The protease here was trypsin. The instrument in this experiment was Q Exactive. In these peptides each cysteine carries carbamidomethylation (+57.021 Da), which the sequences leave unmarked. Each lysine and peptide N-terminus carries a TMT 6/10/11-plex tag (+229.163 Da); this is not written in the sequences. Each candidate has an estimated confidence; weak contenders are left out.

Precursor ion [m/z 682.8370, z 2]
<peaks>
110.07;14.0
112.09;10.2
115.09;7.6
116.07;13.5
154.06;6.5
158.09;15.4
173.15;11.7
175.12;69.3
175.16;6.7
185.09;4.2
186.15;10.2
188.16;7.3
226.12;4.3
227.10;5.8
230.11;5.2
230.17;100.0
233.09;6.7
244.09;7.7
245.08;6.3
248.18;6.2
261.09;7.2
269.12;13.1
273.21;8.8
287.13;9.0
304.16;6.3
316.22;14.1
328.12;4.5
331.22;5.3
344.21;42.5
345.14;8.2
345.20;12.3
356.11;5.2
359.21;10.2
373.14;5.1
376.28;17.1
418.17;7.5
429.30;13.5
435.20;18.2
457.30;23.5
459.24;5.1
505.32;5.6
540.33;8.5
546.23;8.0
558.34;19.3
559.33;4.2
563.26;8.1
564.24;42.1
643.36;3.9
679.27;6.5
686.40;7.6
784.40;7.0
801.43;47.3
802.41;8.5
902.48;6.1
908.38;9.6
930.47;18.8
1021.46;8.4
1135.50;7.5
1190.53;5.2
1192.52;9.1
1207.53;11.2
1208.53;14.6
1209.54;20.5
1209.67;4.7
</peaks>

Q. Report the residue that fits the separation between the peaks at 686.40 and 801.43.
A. The residue matching the gap of 115.03 is aspartate (D), residue mass 115.03.

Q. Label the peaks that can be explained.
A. 230.17: cleaved tag, 175.12: y1, 801.43: b5, 344.21: b1, 564.24: y4, 457.30: b2, 558.34: b3, 930.47: b6, 435.20: y3, 158.09: y1-17, 316.22: a1, 429.30: a2, 112.09: R-17 immonium, 908.38: y7, 287.13: y2-17, 540.33: b3-18, 1021.46: y8, 345.14: int. TQD, 546.23: y4-18, 244.09: int. QD, 686.40: b4, 418.17: y3-17, 261.09: int. EM, 784.40: b5-17, 233.09: int. EM-28, 679.27: y5, 304.16: y2, 245.08: int. DE, 902.48: a6, 230.11: int. TQ, 373.14: int. QDE

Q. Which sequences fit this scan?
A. NLTQDEMQ(deam)R [99%]

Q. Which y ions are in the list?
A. y1, y2, y3, y4, y5, y7 and y8.

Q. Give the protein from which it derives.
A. Eukaryotic translation initiation factor 3 subunit A (EIF3A, Q14152), residues 309 to 317.

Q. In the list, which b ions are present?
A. b1, b2, b3, b4, b5 and b6.